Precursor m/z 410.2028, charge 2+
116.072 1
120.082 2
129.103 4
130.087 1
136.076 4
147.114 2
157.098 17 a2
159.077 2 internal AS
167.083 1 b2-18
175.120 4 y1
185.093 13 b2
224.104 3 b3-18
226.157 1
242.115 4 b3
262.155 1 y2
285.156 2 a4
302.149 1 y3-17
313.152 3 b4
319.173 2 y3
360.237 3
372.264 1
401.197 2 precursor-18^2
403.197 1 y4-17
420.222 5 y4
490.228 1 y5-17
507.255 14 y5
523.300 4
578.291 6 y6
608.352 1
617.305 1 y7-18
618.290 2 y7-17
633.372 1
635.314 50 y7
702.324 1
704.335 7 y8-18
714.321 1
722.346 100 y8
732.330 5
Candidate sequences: {"PSGASTGSR": 0.99}
Modifications: none; Monoisotopic mass: 818.3882 Da; Precursor mass error: +3.4 ppm; Explained intensity: 88%; Cleavages seen: 8 of 8; Termini: one end was not made by the enzyme

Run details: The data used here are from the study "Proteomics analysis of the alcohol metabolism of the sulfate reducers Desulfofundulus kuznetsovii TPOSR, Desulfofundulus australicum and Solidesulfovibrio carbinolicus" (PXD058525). Sample details: material: cells; genotype: wild type; treatment: electron donor: methanol; dose: 20 mM; medium: sulfate basal medium with cobalt and vitamin B12; time: mid-exponential phase. The digest was prepared with trypsin. Instrument used: Orbitrap Exploris 480. Fragmentation used: HCD.